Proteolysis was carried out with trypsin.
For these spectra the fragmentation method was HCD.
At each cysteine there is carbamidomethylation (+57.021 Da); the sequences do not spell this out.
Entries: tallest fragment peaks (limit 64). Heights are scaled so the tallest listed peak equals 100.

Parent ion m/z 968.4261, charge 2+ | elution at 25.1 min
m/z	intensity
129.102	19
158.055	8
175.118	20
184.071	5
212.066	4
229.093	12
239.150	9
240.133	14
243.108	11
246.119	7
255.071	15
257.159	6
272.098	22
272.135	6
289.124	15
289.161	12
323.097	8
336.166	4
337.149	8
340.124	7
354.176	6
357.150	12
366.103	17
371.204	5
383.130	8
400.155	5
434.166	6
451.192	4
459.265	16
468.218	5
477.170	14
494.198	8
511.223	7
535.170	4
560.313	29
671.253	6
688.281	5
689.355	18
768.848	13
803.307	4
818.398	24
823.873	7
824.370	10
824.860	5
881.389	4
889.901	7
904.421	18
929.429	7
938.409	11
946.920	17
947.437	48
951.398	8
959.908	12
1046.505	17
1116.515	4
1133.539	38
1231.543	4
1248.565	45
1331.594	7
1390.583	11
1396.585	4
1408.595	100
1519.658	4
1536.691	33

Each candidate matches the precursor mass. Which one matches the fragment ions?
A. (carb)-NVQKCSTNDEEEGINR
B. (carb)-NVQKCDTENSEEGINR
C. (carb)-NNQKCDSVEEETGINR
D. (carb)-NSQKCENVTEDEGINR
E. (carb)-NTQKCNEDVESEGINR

C
b and y ions matched to peaks: 5 for A, 5 for B, 19 for C, 5 for D and 5 for E.

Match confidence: confident
Ion assignments: 1408.595: y12; 947.437: y8; 1248.565: y11; 1133.539: y10; 1536.691: y13; 560.313: y5; 818.398: y7; 272.098: b2; 175.118: y1; 689.355: y6; 1046.505: y9; 459.265: y4; 255.071: b2-17; 768.848: y13(2+); 289.161: y2; 959.908: precursor-17(2+); 1390.583: y12-18; 243.108: NQ internal; 824.370: y14-17(2+); 383.130: b3-17; 158.055: b1; 823.873: y14-18(2+); 929.429: y8-18; 511.223: b4-17; 889.901: y15(2+); 257.159: QK internal; 272.135: y2-17; 671.253: b5-17; 400.155: b3; 371.204: NQK internal; 688.281: b5; 1519.658: y13-17; 881.389: y15-17(2+); 1116.515: y10-17; 1231.543: y11-17; 803.307: b6